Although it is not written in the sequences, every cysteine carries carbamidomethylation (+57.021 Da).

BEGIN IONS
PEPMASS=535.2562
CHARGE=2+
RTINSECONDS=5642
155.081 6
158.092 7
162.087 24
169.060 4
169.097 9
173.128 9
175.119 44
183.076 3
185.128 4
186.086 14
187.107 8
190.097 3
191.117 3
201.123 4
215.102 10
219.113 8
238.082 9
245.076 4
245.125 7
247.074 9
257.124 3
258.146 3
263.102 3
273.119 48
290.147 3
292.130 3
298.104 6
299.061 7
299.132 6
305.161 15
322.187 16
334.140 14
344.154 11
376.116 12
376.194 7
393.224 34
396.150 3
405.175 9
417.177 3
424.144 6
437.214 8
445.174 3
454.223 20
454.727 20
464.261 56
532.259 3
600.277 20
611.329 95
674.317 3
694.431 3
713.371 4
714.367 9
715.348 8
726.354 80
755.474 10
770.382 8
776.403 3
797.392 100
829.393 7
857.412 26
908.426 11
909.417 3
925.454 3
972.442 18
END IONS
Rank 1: SGQADFAAFR [confident]
Mods: none
Molecular formula: C47H68N14O15
Explained intensity: 69%
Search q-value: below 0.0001
Species: Pseudomonas aeruginosa
Precursor neutral mass: 1068.498 Da
Peak labels: 158.092: y1-NH3 | 175.119: y1 | 186.086: internal-GQ | 191.117: internal-FA-CO | 219.113: internal-FA | 245.125: a3 | 257.124: internal-GQA | 263.102: internal-DF | 273.119: b3 | 290.147: internal-FAA | 305.161: y2-NH3 | 322.187: y2 | 334.140: internal-ADF | 344.154: b4 | 376.194: y3-NH3 | 393.224: y3 | 405.175: internal-ADFA | 437.214: internal-FAAF | 454.223: y8-H2O²⁺ | 454.727: y8-H2O²⁺ isotope | 464.261: y4 | 611.329: y5 | 726.354: y6 | 797.392: y7 | 908.426: y8-NH3 | 925.454: y8

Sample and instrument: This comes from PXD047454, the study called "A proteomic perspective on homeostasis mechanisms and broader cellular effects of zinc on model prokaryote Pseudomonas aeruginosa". Derived from Pseudomonas aeruginosa PAO1. The sample: material: cells; medium: M9 minimal medium; time: 16 h (mid-log phase). Peptides were produced with trypsin as the protease. The experiment used Q Exactive as its mass spectrometer.